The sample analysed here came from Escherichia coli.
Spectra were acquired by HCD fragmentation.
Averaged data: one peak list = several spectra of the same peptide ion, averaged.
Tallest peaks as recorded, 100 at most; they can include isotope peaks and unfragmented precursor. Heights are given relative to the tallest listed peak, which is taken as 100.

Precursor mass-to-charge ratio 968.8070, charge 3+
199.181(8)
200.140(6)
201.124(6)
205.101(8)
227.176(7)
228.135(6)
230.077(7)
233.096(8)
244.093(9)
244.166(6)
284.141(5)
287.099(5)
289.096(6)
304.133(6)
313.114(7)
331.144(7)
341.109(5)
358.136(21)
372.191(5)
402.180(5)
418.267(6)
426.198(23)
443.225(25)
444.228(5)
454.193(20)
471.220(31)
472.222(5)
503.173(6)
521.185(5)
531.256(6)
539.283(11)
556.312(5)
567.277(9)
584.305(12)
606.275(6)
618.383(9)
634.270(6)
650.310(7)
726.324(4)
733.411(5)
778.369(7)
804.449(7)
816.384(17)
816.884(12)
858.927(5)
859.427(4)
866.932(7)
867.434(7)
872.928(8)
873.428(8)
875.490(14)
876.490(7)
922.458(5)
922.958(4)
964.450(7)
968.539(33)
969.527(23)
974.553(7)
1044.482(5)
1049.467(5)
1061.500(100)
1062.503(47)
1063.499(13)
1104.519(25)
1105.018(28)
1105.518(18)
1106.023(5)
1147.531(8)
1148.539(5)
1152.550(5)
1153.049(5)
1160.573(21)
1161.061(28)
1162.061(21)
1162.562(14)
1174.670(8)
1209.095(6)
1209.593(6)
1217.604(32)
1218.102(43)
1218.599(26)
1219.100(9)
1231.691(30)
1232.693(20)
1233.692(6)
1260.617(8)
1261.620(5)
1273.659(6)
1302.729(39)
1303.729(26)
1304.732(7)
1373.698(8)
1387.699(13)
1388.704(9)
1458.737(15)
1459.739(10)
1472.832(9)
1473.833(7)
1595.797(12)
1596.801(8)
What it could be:
  AGDNIIISQMEHHANIVPWQMLC(cam)AR: 99%
Modified residues: carbamidomethylation on C23; Backbone bonds with an ion: 15 of 24; Source protein: Cysteine desulfurase (sufS, P77444); Residues: 112-136; Species: Escherichia coli; Order not fixed by the main ion series: A1-D3, S8-E11, M21-R25
Identified fragments:
  1061.500 y8
  1062.503 y8 isotope
  1218.102 y20(2+) isotope
  1217.604 y20(2+)
  471.220 b5
  1161.061 y19(2+)
  1105.018 y18(2+) isotope
  1218.599 y20(2+) 2nd isotope
  1104.519 y18(2+)
  443.225 a5
  1160.573 y9
  358.136 b4
  454.193 b5-NH3
  1105.518 y18(2+) 2nd isotope
  816.384 b15(2+)
  1458.737 y12
  1063.499 y8 2nd isotope
  1387.699 y11
  1595.797 y13
  584.305 b6
  816.884 b15(2+) isotope
  1459.739 y12 isotope
  567.277 b6-NH3
  1388.704 y11 isotope
  244.093 b3
  1219.100 y20(2+) 3rd isotope
  199.181 int II-CO
  873.428 b16(2+) isotope
  872.928 b16(2+)
  1596.801 y13 isotope
  778.369 y6
  650.310 y5
  866.932 y14(2+)
  230.077 int DN
  227.176 int II
  867.434 y14(2+) isotope
  964.450 y7
  1209.593 y20-NH3(2+) isotope
  531.256 y8(2+)
  228.135 int NI
  201.124 int IS
  1273.659 y10
  200.140 int NI-CO
  1209.095 y20-NH3(2+)
  1044.482 y8-NH3
  472.222 b5 isotope
  922.458 b17(2+)
  287.099 int GDN
  341.109 b4-NH3
  556.312 a6
  444.228 a5 isotope
  1153.049 y19-NH3(2+) isotope
  1106.023 y18(2+) 3rd isotope
  284.141 int PW
  1152.550 y19-NH3(2+)
  922.958 b17(2+) isotope